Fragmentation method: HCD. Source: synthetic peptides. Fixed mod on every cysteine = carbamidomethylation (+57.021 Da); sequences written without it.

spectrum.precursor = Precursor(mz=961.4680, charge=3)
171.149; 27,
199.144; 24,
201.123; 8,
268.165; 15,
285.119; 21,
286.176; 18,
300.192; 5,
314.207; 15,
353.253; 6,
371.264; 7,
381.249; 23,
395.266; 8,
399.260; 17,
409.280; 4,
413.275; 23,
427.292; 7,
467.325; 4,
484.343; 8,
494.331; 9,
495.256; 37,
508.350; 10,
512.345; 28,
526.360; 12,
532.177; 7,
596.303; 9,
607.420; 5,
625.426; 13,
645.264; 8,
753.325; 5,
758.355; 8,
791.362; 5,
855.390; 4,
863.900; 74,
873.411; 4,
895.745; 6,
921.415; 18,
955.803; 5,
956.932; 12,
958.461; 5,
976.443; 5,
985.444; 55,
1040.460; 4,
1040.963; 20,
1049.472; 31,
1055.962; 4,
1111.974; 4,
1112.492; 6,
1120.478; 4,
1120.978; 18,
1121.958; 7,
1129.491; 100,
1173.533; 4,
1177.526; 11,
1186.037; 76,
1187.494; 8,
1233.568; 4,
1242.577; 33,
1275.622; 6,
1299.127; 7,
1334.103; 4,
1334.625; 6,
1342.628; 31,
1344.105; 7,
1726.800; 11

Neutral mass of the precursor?
Mass (neutral) 2881.382 Da, computed as (m/z − 1.00728) × 3.

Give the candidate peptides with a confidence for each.
VVSLLLCQGADPNARDNWNYTPLHE - very high, 99%

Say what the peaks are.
[(1129.49, "y19 2+"), (1186.04, "y20 2+"), (863.90, "y14 2+"), (985.44, "y17 2+"), (495.26, "y4"), (1242.58, "y21 2+"), (1342.63, "y23 2+"), (1049.47, "y18 2+"), (512.35, "b5"), (171.15, "a2"), (199.14, "b2"), (413.28, "int(VSLL)"), (381.25, "b4-H2O"), (285.12, "y2"), (1040.96, "y18-NH3 2+"), (286.18, "b3"), (1120.98, "y19-NH3 2+"), (921.42, "y15 2+"), (399.26, "b4"), (268.17, "b3-H2O"), (314.21, "int(SLL)"), (625.43, "b6"), (956.93, "y16 2+"), (1726.80, "y14"), (1177.53, "y20-NH3 2+"), (596.30, "y5"), (494.33, "b5-H2O"), (201.12, "int(SL)"), (758.36, "y12 2+"), (427.29, "int(SLLL)"), (1299.13, "y22 2+"), (371.26, "a4"), (607.42, "b6-H2O"), (955.80, "precursor-NH3 3+"), (300.19, "int(VSL)"), (976.44, "y17-H2O 2+"), (873.41, "y7"), (1120.48, "y19-H2O 2+"), (1233.57, "y21-H2O 2+"), (1173.53, "y9"), (1040.46, "y18-H2O 2+")]

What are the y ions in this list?
y2, y4, y5, y7, y9, y12, y14, y15, y16, y17, y18, y19, y20, y21, y22 and y23.